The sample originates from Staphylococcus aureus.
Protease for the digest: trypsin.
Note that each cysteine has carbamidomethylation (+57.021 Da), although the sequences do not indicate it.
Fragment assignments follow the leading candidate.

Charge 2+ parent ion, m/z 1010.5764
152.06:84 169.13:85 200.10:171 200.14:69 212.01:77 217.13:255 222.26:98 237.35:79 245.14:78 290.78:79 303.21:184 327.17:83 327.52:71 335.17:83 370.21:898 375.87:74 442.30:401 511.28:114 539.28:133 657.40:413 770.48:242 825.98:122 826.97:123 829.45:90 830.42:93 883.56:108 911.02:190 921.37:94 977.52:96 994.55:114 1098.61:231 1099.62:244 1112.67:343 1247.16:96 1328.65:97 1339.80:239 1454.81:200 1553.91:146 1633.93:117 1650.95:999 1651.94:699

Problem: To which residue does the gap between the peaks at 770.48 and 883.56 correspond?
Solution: The difference is 113.08, which corresponds to leucine or isoleucine (L/I), residue mass 113.08.

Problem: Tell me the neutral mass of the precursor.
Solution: 2019.138 Da = 2 × (m/z − 1.00728).

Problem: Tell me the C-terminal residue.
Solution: Lysine (K)

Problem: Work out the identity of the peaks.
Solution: y_4 at 442.30, y_7 +GGT at 657.40, y_8 +I at 770.48, y_9 +I at 883.56, y_11 +TQ at 1112.67, y_13 +NI at 1339.80, y_14 +D at 1454.81, y_15 +V at 1553.91, y_16 +P at 1650.95, y_16++ at 825.98, y_17++ +K[+42.0106] at 911.02, b_2 +AQ at 200.10, b_3 +K[+42.0106] at 370.21, y_16-NH3 at 1633.93, b_16-H2O++ at 829.45, internal-PVDNI at 539.28

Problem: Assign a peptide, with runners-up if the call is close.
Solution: AQK[+42.0106]PVDNITQIIGGTPVVK (confidence 0.99)

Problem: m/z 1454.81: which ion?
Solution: m/z 1454.81 is assigned as y_14, that is, the last 14 residues (DNITQIIGGTPVVK), charge 1+.

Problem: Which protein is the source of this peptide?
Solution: Cysteine synthase (cysK, P63870), residues 2 to 20.